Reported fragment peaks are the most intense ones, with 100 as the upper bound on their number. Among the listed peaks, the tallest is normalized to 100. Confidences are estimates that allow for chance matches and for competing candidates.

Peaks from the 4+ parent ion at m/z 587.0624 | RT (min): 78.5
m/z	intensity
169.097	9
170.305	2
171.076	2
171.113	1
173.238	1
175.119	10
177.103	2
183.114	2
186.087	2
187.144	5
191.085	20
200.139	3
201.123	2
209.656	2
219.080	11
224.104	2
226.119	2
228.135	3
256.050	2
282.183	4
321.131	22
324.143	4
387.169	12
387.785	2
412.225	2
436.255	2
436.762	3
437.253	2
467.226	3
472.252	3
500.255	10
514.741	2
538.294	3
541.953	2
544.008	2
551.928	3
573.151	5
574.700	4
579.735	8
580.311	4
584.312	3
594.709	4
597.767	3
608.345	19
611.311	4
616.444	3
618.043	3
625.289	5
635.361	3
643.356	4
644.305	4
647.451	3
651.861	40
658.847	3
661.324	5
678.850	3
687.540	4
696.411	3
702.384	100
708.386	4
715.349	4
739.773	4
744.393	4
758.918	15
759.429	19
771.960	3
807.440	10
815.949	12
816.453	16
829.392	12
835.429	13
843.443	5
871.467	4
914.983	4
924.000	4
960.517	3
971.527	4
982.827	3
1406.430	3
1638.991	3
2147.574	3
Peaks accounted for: internal-AP 169.097 | y1 175.119 | internal-LS-H2O 183.114 | internal-AN 186.087 | a2 191.085 | internal-NL-CO 200.139 | internal-LS 201.123 | b2 219.080 | internal-NL 228.135 | internal-PAL 282.183 | b4 387.169 | b5-CH4SO 436.255 | y3 467.226 | b5 500.255 | b7-CH4SO 580.311 | y10++ 608.345 | y5 625.289 | y11-NH3++ 643.356 | b7 644.305 | y11++ 651.861 | y12++ 702.384 | b8 715.349 | y13++ 758.918 | y14-NH3++ 807.440 | y14++ 815.949 | y14++ M+1 816.453 | b9 829.392 | y7 835.429 | y16-NH3++ 871.467 | y17-NH3++ 914.983 | y18-NH3++ 971.527
Candidate sequences:
  M[+15.9949]APALSGANLTSPR[+28.0313]VPLSAYER (85%)
  none of these (15%)
Modifications: oxidation on M1 and dimethylation on R14 | Elemental formula: C102H169N29O32S | Error: -0.2 ppm | Matched intensity: 65% | Bonds covered: 13 of 21 | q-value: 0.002 | Species: Homo sapiens | Order not fixed by the main ion series: M1-A2, P3-A4, S6-G7, P13-V15, P16-L17, S18-A19, Y20-E21

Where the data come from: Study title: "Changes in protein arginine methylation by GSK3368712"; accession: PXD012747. The specimen is from Homo sapiens. Cleavage enzyme: trypsin. Fragmentation used: HCD.